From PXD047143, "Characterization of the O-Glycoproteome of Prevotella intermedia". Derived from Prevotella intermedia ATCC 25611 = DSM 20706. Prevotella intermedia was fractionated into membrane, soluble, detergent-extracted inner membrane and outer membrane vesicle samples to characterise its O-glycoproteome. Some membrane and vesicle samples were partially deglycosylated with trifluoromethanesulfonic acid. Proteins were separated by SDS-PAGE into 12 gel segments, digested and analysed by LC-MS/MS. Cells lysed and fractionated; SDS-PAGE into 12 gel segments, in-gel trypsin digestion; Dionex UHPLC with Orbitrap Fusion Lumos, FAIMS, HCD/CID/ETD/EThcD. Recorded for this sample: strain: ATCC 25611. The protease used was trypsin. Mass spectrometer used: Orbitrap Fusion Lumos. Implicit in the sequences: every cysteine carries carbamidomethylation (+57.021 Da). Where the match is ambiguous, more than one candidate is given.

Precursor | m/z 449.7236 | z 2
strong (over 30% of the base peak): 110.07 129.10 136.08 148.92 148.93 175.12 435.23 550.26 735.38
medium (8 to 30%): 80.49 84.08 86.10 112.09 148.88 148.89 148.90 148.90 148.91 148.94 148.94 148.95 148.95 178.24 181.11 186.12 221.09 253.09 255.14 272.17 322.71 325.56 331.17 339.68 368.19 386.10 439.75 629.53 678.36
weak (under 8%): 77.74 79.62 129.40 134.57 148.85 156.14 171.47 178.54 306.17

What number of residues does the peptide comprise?
Length: 7 residues.

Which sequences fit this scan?
YGKDYPR
Est. probability: 99%
Also possible: nothing close

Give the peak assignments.
175.12 (y1), 272.17 (y2), 435.23 (y3), 550.26 (y4), 678.36 (y5), 339.68 (y5^2+), 735.38 (y6), 368.19 (y6^2+), 221.09 (b2), 255.14 (y2-NH3), 331.17 (y5-NH3^2+), 186.12 (internal GK), 84.08 (K-NH3 immonium), 112.09 (R-NH3 immonium), 136.08 (Y immonium)